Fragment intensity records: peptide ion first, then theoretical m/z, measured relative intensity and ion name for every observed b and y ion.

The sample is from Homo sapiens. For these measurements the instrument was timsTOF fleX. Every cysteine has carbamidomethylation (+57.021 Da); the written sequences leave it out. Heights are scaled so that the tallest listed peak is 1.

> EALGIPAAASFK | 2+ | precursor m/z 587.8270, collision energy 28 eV
314.171=0.09 [b3]
371.193=0.10 [b4]
381.213=0.07 [y3]
452.250=0.19 [y4]
484.277=0.15 [b5]
523.287=0.09 [y5]
581.329=0.03 [b6]
594.325=0.11 [y6]
691.377=1.00 [y7]
723.404=0.07 [b8]
794.441=0.11 [b9]
804.461=0.18 [y8]
861.483=0.15 [y9]
974.567=0.21 [y10]
1045.604=0.10 [y11]

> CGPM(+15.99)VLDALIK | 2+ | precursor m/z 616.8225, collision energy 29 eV
260.197=0.11 [y2]
373.281=0.38 [y3]
444.318=0.32 [y4]
462.148=0.38 [b4]
559.345=0.13 [y5]
561.216=0.31 [b5]
672.429=0.30 [y6]
674.300=0.43 [b6]
771.497=1.00 [y7]
789.327=0.25 [b7]
860.364=0.25 [b8]
918.533=0.15 [y8]
973.448=0.26 [b9]
1015.586=0.14 [y9]
1072.607=0.28 [y10]
1086.532=0.31 [b10]

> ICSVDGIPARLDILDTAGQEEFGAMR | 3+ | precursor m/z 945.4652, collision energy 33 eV
274.122=0.23 [b2]
306.159=1.00 [y2]
434.218=0.92 [y4]
460.222=0.22 [b4]
512.729=0.54 [y9^2]
575.249=0.57 [b5]
581.286=0.76 [y5]
632.271=0.44 [b6]
710.329=0.25 [y6]
712.827=0.48 [y13^2]
745.355=0.44 [b7]
762.416=0.67 [b14^2]
819.930=0.68 [b15^2]
839.372=0.57 [y7]
870.453=0.62 [b16^2]
905.972=0.57 [b17^2]
934.483=0.51 [b18^2]
967.430=0.20 [y8]
998.512=0.30 [b19^2]
1024.452=0.60 [y9]
1045.520=0.91 [y19^2]
1095.489=0.25 [y10]
1130.573=0.35 [y21^2]
1188.087=0.71 [y22^2]
1196.536=0.09 [y11]
1237.621=0.59 [y23^2]
1281.137=0.90 [y24^2]
1424.647=0.19 [y13]